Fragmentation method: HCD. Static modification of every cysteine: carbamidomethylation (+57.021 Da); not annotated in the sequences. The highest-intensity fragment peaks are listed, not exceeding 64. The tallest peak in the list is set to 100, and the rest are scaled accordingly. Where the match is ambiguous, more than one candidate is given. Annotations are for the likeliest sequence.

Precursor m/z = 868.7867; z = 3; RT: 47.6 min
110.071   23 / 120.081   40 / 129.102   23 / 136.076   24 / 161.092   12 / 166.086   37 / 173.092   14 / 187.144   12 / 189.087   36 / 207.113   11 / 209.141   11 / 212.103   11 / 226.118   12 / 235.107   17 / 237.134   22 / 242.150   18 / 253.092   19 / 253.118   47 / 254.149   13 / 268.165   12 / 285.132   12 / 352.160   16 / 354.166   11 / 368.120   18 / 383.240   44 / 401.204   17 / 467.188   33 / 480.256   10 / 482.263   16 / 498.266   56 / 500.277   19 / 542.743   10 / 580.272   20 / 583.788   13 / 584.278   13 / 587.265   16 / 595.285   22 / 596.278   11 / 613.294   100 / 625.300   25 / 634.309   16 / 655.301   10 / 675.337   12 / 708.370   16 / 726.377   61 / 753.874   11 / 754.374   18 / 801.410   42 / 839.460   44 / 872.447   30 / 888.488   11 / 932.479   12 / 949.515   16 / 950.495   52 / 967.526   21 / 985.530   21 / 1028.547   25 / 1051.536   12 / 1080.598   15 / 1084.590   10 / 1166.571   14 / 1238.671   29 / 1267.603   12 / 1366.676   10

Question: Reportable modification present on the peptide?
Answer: Yes. Modification entry: deamidation on N18.

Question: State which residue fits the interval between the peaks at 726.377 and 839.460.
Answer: The difference is 113.083, which corresponds to leucine or isoleucine (L/I), residue mass 113.084.

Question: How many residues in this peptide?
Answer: It contains 22 residues.

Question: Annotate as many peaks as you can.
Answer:
| m/z | ion |
|---|---|
| 383.24 | y3 +HVK |
| 498.27 | y4 +D |
| 613.29 | y5 +N(+0.98) |
| 726.38 | y6 +I |
| 839.46 | y7 +L |
| 967.53 | y8 +Q |
| 1080.60 | y9 +I |
| 1238.67 | y11 +GT |
| 932.48 | y16²⁺ |
| 1051.54 | b8 |
| 1166.57 | b9 +D |
| 583.79 | b9²⁺ |
| 1267.60 | b10 +T |
| 634.31 | b10²⁺ |
| 1366.68 | b11 +V |
| 129.10 | y1-H2O |
| 480.26 | y4-H2O |
| 595.29 | y5-H2O |
| 708.37 | y6-H2O |
| 949.52 | y8-H2O |
| 950.50 | y8-NH3 |
| 625.30 | b10-H2O²⁺ |
| 753.87 | b13-H2O²⁺ |
| 209.14 | int. HV-CO |
| 237.13 | int. HV |
| 242.15 | int. IQ |
| 253.09 | int. DH |
| 285.13 | int. FH |
| 352.16 | int. DHV |
| 368.12 | int. N(+0.98)DH |
| 467.19 | int. N(+0.98)DHV |
| 110.07 | Imm-H |
| 120.08 | Imm-F |
| 136.08 | Imm-Y |
| 754.37 | b13-H2O²⁺ isotope |

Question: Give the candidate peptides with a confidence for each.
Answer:
#1 KLFHTNFYDTVGTIQLIN(+0.98)DHVK (confidence 99%)

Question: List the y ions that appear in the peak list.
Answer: y3, y4, y5, y6, y7, y8, y9, y11 and y16.